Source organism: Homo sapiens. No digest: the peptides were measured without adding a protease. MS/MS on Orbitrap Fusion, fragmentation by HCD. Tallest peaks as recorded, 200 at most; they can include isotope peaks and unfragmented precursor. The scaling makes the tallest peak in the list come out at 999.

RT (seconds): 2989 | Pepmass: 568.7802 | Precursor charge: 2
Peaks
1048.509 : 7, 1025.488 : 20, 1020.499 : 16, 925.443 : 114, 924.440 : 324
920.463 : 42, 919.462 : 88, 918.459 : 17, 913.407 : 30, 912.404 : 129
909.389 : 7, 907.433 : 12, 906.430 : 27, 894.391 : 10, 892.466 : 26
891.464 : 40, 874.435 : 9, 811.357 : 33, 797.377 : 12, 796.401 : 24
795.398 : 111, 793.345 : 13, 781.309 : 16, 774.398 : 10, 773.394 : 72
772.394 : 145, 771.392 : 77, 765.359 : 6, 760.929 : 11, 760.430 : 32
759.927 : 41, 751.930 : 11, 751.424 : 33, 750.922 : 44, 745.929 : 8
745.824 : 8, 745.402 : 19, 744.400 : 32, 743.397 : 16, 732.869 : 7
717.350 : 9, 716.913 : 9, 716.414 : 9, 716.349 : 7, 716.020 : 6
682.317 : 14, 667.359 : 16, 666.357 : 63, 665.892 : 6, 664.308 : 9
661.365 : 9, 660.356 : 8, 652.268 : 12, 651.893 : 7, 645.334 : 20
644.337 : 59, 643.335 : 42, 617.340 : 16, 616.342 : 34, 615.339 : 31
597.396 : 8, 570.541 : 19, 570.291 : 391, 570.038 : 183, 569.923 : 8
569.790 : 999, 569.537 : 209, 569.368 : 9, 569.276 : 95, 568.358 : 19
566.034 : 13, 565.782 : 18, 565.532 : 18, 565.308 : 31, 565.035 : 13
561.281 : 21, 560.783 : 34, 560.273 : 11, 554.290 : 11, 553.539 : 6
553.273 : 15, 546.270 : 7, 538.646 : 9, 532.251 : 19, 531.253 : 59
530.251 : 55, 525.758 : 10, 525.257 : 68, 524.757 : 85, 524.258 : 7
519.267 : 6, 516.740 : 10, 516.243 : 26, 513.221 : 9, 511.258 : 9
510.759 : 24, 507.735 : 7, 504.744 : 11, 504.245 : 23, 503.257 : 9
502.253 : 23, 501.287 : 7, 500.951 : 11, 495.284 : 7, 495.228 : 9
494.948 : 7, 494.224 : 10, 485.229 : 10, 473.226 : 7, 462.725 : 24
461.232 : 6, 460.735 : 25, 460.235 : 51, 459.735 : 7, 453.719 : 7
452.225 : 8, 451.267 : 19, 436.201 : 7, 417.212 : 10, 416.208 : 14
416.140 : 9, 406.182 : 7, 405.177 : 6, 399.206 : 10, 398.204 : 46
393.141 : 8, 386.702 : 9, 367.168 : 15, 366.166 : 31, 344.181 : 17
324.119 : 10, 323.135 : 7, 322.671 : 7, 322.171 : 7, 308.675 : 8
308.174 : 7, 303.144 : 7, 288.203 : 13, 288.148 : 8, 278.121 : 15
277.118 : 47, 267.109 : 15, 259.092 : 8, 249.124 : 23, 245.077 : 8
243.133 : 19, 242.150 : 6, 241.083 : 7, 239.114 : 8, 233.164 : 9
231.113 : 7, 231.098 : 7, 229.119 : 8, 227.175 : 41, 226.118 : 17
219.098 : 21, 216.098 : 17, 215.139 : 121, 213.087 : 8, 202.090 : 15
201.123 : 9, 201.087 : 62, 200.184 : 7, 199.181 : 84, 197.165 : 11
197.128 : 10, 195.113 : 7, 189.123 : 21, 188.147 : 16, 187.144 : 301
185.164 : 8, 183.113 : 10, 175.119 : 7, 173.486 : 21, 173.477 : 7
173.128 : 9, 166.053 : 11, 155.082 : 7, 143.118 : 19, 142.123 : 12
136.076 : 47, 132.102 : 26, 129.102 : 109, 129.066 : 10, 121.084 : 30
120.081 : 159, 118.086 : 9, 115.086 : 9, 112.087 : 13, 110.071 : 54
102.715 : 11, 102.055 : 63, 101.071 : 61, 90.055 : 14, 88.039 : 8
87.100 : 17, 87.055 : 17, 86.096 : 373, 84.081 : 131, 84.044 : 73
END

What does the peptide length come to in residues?
The peptide is 9 residues long.

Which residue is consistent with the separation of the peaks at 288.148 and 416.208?
The spacing comes out at 128.060. That corresponds to glutamine (Q), residue mass 128.059.

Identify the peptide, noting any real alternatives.
RMQNIQFEA [99%]

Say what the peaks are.
y1 (90.055), y2 (219.098), y3 (366.166), y4 (494.224), b2 (288.148), b3 (416.208), b4 (530.251), b5 (643.335), b5++ (322.171), b6 (771.392), b7 (918.459), b7++ (459.735), b8++ (524.258), y2-H2O (201.087), b4-NH3 (513.221), a4 (502.253), a5 (615.339), a6 (743.397), internal QFE (405.177), internal NIQF (503.257), imm. E-H2O (84.044), imm. L/I (86.096), imm. N (87.055), imm. Q (101.071), imm. E (102.055), imm. R-NH3 (112.087), imm. F (120.081), imm. L/I isotope (87.100), imm. F isotope (121.084), y2-H2O isotope (202.090), y3 isotope (367.168)

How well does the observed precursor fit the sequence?
Expected m/z 568.7795; deviation +1.2 ppm.

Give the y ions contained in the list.
y1, y2, y3 and y4.

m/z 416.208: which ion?
At m/z 416.208: b3, corresponding to the first 3 residues (RMQ), charge 1+.

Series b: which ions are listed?
b2, b3, b4, b5, b6, b7 and b8.